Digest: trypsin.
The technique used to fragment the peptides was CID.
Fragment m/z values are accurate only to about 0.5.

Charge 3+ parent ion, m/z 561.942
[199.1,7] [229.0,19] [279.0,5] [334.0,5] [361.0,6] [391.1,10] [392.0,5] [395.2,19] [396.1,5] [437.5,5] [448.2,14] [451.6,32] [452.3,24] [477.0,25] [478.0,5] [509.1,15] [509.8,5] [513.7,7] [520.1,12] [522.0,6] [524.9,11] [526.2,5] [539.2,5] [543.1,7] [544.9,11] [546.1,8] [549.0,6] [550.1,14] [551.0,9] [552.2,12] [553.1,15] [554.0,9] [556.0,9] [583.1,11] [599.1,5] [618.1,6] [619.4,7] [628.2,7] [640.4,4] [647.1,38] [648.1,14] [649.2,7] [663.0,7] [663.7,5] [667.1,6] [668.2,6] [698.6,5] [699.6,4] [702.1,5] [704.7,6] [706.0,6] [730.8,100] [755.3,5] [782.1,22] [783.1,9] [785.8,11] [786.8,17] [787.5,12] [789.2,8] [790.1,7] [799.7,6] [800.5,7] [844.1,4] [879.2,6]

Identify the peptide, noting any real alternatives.
1. RPPGYAFIDFEDTR, very high

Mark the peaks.
ion	m/z
y3	391.1
y4	520.1
y6	782.1
y7++	448.2
b7	789.2
b7++	395.2
b8++	451.6
b9++	509.1
b10++	583.1
b11++	647.1
b12++	704.7
b5-H2O	553.1
p-H2O+++	556.0
y6 isotope	783.1

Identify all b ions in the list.
b7, b8, b9, b10, b11 and b12.